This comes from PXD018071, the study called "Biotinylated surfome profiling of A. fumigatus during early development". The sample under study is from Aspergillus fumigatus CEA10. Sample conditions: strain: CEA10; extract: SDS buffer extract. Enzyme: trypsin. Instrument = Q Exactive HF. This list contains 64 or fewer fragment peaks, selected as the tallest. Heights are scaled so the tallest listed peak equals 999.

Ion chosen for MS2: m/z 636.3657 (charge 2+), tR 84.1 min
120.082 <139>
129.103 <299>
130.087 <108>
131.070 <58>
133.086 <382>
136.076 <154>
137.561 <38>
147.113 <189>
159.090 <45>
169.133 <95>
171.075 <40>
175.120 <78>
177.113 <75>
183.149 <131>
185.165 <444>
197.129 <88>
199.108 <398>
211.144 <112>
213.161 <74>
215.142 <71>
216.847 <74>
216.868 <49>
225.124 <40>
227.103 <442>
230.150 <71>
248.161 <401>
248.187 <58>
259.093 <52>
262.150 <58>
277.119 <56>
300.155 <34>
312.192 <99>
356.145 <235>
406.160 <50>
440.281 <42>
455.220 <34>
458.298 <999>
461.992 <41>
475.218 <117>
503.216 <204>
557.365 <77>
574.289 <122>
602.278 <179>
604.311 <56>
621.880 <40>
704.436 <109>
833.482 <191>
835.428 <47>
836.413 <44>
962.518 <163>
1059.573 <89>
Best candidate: IVPEEFVPITK (99%)
PTMs: none
Calculated mass: 1270.7173 Da
Precursor error: -0.3 ppm
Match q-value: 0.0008
Source protein: Catalase B (catB, Q92405)
Protein positions: 333-343
Order taken from the database: I1-V2, P8-I9
Fragment assignments:
immonium F 120.082
y_1-H2O+ 129.103
y_1-NH3+ 130.087
y_1+ 147.113
internal VP-CO 169.133
internal PI-CO 183.149
a_2+ 185.165
internal VP 197.129
internal PE-CO 199.108
internal PI 211.144
b_2+ 213.161
internal PE 227.103
y_2-H2O+ 230.150
y_2+ 248.161
internal EE 259.093
internal EF 277.119
internal PIT 312.192
internal PEE 356.145
internal EEF 406.160
y_4+ 458.298
internal PEEF 503.216
y_5+ 557.365
y_6+ 704.436
y_7+ 833.482
y_8+ 962.518
y_9+ 1059.573